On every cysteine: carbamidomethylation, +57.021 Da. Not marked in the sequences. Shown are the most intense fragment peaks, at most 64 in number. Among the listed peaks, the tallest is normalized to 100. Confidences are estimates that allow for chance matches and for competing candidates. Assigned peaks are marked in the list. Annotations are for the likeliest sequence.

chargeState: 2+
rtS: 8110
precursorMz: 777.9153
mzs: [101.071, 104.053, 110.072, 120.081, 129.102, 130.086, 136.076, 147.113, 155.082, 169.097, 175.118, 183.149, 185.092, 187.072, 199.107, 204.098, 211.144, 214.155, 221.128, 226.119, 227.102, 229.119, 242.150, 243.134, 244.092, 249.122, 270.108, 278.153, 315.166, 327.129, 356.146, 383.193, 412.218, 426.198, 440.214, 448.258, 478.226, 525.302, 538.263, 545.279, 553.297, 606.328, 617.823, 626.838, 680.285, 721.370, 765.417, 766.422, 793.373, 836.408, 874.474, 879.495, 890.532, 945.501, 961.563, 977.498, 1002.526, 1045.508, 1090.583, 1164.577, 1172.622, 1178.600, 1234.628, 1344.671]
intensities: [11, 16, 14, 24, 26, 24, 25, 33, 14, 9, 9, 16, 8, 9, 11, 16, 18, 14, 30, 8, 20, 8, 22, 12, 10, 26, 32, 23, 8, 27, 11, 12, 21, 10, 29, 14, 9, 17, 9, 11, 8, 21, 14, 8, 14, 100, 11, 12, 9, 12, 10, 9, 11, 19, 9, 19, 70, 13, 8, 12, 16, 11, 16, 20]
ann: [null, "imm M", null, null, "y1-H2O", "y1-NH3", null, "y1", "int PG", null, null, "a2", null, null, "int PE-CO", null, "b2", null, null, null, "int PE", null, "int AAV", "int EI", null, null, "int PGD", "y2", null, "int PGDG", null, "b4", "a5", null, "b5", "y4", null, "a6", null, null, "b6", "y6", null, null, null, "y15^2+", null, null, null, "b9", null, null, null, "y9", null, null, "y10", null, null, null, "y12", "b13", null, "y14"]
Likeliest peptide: IPGDGIGPEISAAVMK
Reliability: 99%
Also possible: n/a
Molecular formula: C68H115N17O22S | Monoisotopic mass: 1553.8123 Da | Precursor mass error: +2.4 ppm | From protein: Isocitrate dehydrogenase [NAD] subunit alpha, mitochondrial (IDH3A, P50213) | Protein positions: 37-52 | Species: Homo sapiens | Order taken from the database: G3-D4, P8-E9, S11-A12

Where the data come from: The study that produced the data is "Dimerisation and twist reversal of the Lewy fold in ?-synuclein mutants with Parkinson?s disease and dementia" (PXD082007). Species sampled: Homo sapiens. Sample details: material: brain; extract: sarkosyl-insoluble fraction; clinical group: Parkinson's disease; method: label-free LC-MS/MS, Q Exactive Plus. Proteins were subjected to digestion with trypsin. Fragmentation was carried out by HCD.